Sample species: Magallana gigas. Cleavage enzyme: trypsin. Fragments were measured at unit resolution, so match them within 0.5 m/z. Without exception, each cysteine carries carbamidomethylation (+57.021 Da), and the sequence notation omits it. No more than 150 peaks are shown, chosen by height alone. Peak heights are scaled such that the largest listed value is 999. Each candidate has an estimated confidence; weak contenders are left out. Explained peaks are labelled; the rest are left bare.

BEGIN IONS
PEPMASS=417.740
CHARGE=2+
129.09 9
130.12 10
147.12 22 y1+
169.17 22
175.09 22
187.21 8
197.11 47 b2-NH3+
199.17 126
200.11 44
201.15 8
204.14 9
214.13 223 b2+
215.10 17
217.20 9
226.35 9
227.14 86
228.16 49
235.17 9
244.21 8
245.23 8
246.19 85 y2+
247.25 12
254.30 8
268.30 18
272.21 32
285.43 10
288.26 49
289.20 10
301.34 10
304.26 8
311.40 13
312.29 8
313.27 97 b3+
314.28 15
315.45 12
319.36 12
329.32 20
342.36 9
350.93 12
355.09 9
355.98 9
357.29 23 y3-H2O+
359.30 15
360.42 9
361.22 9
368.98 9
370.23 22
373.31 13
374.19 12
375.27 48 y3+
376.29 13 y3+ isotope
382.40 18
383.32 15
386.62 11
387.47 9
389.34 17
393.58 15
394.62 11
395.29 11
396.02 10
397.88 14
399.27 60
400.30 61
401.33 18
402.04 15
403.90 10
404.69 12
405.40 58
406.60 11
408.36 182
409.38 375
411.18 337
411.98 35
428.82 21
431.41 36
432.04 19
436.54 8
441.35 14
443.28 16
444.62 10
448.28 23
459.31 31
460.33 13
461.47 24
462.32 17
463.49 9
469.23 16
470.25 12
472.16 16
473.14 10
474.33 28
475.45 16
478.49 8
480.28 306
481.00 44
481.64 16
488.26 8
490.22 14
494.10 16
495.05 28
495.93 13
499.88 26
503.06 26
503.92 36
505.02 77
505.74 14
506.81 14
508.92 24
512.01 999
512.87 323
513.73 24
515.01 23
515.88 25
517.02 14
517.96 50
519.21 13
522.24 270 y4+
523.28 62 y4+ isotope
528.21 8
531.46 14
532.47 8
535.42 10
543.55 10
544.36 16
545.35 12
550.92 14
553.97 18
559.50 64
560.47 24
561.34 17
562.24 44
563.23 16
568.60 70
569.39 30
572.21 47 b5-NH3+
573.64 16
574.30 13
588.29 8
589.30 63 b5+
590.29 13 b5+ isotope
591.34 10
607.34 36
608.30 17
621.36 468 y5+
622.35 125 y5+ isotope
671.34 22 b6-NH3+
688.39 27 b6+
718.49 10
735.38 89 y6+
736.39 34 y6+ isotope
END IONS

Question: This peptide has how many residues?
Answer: Number of residues: 7.

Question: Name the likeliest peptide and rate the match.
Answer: VNVFEVK - confident, 99%

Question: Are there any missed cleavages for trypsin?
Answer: The peptide contains none.

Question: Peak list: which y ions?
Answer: y1, y2, y3, y4, y5 and y6.